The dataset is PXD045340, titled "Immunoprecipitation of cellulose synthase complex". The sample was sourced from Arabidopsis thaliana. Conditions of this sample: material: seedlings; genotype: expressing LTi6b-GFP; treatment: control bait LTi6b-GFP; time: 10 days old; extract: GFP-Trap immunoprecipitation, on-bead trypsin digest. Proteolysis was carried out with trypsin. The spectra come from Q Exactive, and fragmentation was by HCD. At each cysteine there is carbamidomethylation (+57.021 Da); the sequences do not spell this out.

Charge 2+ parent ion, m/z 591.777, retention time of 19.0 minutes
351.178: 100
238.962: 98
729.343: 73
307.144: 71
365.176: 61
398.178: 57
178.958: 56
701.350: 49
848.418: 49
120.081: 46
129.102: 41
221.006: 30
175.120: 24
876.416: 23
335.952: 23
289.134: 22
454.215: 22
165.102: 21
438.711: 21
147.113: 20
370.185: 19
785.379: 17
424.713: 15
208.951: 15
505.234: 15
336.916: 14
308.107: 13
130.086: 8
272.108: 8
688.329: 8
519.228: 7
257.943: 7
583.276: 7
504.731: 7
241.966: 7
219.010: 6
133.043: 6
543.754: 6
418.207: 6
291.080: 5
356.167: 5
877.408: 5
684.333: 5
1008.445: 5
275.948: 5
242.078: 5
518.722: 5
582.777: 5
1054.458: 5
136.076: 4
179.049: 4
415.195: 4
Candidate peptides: {"N(-17.03)GSRPPHFCK": "70%"}
Assignments: y1 = 147.11 | y2 = 307.14 | y3 = 454.22 | y5 = 688.33 | y6 = 785.38 | b3 = 242.08 | b4 = 398.18 | b7 = 729.34 | b7^2+ = 365.18 | b8 = 876.42 | b8^2+ = 438.71 | b9^2+ = 518.72 | y1-H2O = 129.10 | y1-NH3 = 130.09 | y2-H2O = 289.13 | b7-H2O^2+ = 356.17 | a4 = 370.19 | a7 = 701.35 | a8 = 848.42 | parent-H2O^2+ = 582.78 | F immonium = 120.08 | C(cam) immonium = 133.04